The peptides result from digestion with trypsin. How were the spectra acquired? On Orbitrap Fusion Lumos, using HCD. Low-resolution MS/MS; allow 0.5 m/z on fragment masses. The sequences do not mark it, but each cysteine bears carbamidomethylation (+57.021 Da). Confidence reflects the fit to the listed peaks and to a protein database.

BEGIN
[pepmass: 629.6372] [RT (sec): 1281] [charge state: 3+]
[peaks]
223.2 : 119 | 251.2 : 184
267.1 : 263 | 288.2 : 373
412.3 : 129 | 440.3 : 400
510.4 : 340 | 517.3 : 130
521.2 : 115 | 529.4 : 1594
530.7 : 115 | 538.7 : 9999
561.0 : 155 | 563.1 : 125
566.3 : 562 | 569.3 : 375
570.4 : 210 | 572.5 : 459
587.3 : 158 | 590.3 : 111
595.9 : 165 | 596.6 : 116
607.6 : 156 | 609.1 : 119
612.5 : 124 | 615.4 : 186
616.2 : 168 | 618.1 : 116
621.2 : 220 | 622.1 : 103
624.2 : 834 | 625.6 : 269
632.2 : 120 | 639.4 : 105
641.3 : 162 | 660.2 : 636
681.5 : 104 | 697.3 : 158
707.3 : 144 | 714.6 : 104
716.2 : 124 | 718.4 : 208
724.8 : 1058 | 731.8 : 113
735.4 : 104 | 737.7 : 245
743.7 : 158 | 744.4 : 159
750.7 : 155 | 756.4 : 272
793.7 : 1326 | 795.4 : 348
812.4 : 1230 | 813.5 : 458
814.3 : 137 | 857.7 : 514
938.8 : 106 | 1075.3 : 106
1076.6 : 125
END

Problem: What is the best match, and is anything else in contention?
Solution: [Acetyl]-MEHEKDPGWQYLRR
Confidence: 0.99

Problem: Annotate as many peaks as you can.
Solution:
y8²⁺: 538.7
y12³⁺ or y8-H2O²⁺: 529.4
b6: 812.4
y11²⁺: 724.8
y10²⁺: 660.2
y13²⁺: 857.7
b6 13C: 813.5
b3: 440.3
b4: 569.3
b6-NH3: 795.4
y5-NH3: 718.4

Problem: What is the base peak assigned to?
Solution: The ion at m/z 538.7 is y8²⁺, corresponding to the last 8 residues (PGWQYLRR), charge 2+.

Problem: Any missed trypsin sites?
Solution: Yes, 2; the enzyme did not cut after K5 and R13.

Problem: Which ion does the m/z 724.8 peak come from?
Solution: m/z 724.8, ion y11²⁺, the last 11 residues (EKDPGWQYLRR), charge 2+.

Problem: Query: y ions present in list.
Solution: y8, y10, y11 and y13.